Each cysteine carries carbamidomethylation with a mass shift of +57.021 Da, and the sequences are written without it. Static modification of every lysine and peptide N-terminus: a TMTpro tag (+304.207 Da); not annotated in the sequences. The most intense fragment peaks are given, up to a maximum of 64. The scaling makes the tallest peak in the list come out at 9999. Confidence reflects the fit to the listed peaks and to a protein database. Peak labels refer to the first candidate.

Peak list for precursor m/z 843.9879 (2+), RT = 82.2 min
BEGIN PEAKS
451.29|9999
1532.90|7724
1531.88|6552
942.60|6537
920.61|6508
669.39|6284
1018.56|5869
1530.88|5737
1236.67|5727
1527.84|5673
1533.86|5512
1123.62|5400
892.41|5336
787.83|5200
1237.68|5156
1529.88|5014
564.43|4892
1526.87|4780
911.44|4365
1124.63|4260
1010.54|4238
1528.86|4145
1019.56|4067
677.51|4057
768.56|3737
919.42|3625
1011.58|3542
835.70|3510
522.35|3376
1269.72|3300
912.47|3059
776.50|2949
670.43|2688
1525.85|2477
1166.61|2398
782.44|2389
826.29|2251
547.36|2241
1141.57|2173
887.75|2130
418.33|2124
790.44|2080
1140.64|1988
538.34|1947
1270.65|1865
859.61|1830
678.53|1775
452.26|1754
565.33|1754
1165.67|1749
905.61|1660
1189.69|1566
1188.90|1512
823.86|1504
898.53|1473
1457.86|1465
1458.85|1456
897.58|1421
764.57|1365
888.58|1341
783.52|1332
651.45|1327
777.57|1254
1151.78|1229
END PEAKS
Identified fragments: 451.29 y1 +K | 522.35 y2 +A | 669.39 y3 +F | 768.56 y4 +V | 897.58 y5 +E | 1140.64 y7 +GW | 1269.72 y8 +E | 418.33 b1 +L | 547.36 b2 +E | 790.44 b4 +GW | 919.42 b5 +E | 1018.56 b6 +V | 1165.67 b7 +F | 1236.67 b8 +A | 651.45 y3-H2O | 452.26 y1+i | 670.43 y3+i | 1019.56 b6+i | 1237.68 b8+i | 1270.65 y8+i
Ranking:
* LEGWEVFAK (99%)
Molecular formula: C68[13C]14H125N13[15N]4O20; Calculated mass: 1685.9638 Da; Mass error: -1.5 ppm; Backbone bonds with an ion: 7 of 8; Observed mass: 1685.961 Da

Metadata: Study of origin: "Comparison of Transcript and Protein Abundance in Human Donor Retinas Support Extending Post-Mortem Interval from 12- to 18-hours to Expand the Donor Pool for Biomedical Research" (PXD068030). Species: Homo sapiens. Conditions of this sample: material: retina (macular punch inferior to fovea); mixed in multiplex: post-mortem interval 12 h and 18 h, 7 donors; fraction: high pH fraction 32% acetonitrile. Proteolytic enzyme: trypsin. MS/MS on Orbitrap Eclipse, fragmentation by CID. Expect fragment mass errors of up to 0.5 m/z.